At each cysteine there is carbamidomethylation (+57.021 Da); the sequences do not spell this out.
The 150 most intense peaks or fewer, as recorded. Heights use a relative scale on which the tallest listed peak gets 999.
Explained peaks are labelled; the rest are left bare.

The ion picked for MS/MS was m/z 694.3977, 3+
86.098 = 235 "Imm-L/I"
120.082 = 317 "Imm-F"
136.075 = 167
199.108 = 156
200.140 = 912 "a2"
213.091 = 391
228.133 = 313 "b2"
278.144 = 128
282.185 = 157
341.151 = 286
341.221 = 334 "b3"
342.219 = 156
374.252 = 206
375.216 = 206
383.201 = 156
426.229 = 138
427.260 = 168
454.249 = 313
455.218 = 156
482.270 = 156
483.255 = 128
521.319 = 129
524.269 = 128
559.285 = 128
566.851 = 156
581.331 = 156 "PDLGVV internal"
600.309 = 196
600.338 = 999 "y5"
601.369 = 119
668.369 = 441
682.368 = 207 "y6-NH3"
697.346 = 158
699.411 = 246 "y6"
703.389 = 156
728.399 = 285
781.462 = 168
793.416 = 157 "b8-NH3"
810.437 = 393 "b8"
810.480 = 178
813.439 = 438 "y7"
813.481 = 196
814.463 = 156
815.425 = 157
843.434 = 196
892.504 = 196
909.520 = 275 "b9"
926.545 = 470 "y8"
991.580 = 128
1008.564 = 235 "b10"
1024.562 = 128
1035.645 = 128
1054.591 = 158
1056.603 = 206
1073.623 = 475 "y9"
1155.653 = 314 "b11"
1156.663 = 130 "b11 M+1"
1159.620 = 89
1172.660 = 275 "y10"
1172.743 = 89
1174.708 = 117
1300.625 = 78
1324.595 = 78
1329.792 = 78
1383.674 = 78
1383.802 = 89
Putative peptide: NLISPDLGVVFLNVPENLK 99%
Error: +6.9 ppm
Bond coverage: 9 of 18
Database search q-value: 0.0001
Source protein: Microtubule-associated protein 1B (MAP1B, P46821)
Taxon: Homo sapiens
Neutral mass: 2080.171 Da

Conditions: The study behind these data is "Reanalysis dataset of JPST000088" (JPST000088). Material from Homo sapiens was analysed. Protein digestion was performed with trypsin. Source instrument: TripleTOF 5600.